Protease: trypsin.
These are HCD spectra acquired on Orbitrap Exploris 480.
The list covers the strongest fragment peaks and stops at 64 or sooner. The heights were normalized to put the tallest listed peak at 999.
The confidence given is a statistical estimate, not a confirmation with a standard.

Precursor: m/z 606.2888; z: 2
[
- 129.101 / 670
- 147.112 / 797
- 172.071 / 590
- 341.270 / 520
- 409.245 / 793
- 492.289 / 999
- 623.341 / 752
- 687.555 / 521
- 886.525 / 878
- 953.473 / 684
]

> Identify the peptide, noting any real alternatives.
NGSGSWDVYVK (99%)

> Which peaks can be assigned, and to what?
129.10	y1-18
147.11	y1
172.07	b2
409.25	y3
623.34	y5
953.47	y8

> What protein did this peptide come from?
Imidazole glycerol phosphate synthase subunit HisF (hisF, A0A4P9C999), residues 134 to 144.

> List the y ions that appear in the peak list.
y1, y3, y5 and y8.

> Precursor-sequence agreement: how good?
Calculation gives m/z 606.2882, hence an error of +1.0 ppm.